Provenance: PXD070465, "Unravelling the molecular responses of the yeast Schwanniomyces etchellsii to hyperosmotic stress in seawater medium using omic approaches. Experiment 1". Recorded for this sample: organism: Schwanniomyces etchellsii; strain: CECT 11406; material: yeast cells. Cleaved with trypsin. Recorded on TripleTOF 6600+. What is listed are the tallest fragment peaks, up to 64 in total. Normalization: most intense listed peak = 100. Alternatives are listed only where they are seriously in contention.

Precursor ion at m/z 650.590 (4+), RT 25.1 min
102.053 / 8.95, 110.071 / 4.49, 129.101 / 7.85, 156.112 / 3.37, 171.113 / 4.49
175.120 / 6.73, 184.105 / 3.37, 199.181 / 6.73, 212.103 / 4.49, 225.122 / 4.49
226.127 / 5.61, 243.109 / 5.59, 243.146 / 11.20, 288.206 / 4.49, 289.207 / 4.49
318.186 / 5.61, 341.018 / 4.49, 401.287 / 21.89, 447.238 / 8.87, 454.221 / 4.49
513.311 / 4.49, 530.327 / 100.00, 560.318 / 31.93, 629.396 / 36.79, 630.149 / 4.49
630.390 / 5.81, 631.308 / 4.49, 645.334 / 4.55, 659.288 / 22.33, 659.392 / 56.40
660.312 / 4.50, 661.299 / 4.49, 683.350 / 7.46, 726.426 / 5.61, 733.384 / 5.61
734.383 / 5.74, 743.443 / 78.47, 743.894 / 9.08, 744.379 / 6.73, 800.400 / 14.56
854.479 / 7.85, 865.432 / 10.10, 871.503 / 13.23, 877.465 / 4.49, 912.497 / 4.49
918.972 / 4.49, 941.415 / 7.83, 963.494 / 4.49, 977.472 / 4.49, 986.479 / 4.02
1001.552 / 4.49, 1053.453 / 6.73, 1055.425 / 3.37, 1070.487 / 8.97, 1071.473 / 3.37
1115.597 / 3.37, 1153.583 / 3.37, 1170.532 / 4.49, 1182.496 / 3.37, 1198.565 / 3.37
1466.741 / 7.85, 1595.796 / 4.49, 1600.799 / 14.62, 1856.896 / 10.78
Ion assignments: {"175.120": "y1 +R", "288.206": "y2 +L", "401.287": "y3 +I", "530.327": "y4 +E", "629.396": "y5 +V", "743.443": "y6 +N", "871.503": "y7 +Q", "865.432": "y14(2+)", "243.146": "b2 +NK", "447.238": "b4 +GF", "560.318": "b5 +I", "659.392": "b6 +V", "800.400": "b14(2+)", "1856.896": "b16 +EQ", "513.311": "y4-NH3", "726.426": "y6-NH3", "854.479": "y7-NH3", "1153.583": "b10-NH3", "734.383": "b13-H2O(2+)", "977.472": "b17-NH3(2+)", "212.103": "internal-PN", "243.109": "internal-QN", "110.071": "imm. H"}
Call: NKGFIVPNYHFPANEQNVEILR
Estimated probability: 99%
PTMs: none; Molecular formula: C119H179N33O33; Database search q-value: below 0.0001; Precursor neutral mass: 2598.331 Da